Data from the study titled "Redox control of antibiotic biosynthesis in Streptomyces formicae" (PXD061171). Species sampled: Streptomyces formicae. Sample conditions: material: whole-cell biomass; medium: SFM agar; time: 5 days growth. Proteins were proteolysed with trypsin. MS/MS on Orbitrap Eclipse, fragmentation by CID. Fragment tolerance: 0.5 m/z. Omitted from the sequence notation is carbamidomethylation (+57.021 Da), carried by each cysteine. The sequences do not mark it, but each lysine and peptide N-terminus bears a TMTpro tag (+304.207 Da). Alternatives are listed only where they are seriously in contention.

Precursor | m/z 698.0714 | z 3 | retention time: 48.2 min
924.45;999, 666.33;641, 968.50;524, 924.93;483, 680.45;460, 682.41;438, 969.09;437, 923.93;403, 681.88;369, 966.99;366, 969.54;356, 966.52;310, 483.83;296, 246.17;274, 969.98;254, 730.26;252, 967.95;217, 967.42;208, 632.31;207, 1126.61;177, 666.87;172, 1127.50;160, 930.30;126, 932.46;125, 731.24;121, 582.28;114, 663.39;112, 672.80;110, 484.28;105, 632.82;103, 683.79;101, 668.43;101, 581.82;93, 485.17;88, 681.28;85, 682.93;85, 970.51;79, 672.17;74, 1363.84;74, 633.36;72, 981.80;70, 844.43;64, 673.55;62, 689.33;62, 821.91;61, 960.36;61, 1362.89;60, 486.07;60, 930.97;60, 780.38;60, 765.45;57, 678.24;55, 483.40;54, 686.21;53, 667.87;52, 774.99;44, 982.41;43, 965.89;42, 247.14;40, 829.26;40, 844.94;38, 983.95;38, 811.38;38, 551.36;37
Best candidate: TQKPVTVPSGGADAR
Est. probability: 99%
PTMs: only the fixed ones
Calculated mass: 2091.1933 Da
Intensity explained: 33%
Bonds covered: 5 of 14
Protein match: Protein YobA (KY5_3983, A0A291QBC0)
Protein's organism: Streptomyces formicae
Observed mass: 2091.192 Da
What each peak is: b(13)++ (924.45), b(7)++ (682.41), b(3) (966.52), b(3)++ (483.83), y(2) (246.17), y(8) (730.26), b(6)++ (632.31), y(12) (1126.61), y(12) M+1 (1127.50), y(10) (930.30), y(8) M+1 (731.24), b(5)++ (582.28), b(7) (1362.89), y(9) (829.26), y(9)-H2O (811.38)